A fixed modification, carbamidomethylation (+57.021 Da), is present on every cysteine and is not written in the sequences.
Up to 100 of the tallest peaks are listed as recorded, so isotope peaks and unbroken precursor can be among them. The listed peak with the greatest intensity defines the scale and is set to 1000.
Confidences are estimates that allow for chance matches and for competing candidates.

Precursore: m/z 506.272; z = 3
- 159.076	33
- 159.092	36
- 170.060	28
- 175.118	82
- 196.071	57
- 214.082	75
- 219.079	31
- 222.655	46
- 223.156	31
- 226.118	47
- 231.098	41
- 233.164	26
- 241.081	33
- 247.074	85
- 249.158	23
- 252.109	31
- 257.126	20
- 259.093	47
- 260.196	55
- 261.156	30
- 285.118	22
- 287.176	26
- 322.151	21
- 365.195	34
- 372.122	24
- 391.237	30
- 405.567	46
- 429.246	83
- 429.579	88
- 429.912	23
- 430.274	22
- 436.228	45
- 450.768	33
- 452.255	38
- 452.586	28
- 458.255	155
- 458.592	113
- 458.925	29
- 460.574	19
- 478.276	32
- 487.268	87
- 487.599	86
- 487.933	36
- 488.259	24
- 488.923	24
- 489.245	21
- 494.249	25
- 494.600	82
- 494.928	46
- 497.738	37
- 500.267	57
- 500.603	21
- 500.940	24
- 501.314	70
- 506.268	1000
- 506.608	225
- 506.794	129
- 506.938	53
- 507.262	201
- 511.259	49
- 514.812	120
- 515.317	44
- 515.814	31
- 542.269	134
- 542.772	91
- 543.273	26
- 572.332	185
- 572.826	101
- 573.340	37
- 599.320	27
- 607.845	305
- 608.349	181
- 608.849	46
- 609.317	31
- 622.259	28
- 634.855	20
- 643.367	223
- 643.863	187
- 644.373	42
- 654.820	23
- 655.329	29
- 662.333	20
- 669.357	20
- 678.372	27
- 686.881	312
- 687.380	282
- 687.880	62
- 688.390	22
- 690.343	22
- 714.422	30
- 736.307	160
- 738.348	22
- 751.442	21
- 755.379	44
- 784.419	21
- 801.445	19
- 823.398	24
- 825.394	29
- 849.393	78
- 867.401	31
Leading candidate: GSSAADKVVEEIRR (99%)
Formula: C62H109N21O23
Matched intensity: 43%
Bond coverage: 10 of 13
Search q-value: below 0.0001
Precursor neutral mass: 1515.794 Da
Order not shown by the fragments: V8-E10, I12-R13
What each peak is: 686.881: y12^2+, 607.845: y10^2+, 687.380: y12^2+ isotope, 643.367: y11^2+, 643.863: y11^2+ isotope, 572.332: y9^2+, 608.349: y10^2+ isotope, 458.255: y12^3+, 514.812: y8^2+, 458.592: y12^3+ isotope, 429.579: y11^3+ isotope, 487.268: y13^3+, 487.599: y13^3+ isotope, 429.246: y11^3+, 175.118: y1, 214.082: b3-H2O, 687.880: y12^2+ 2nd isotope, 500.267: p-H2O^3+, 222.655: y3^2+, 608.849: y10^2+ 2nd isotope, 515.317: y8^2+ isotope, 487.933: y13^3+ 2nd isotope, 450.768: y7^2+, 515.814: y8^2+ 2nd isotope, 458.925: y12^3+ 2nd isotope, 678.372: y12-NH3^2+, 287.176: y4^2+, 500.940: p-H2O^3+ 2nd isotope, 429.912: y11^3+ 2nd isotope, 285.118: b4-H2O, 500.603: p-H2O^3+ isotope, 634.855: y11-NH3^2+

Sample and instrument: The sample under study is from Cricetulus griseus. Conditions of this sample: strain: CHO-K1 (monoclonal antibody producing); material: cells; medium: SFM-II; treatment: 37 °C (no shift). The proteins underwent trypsin digestion. Tandem mass spectra were obtained on Orbitrap Eclipse by means of HCD fragmentation.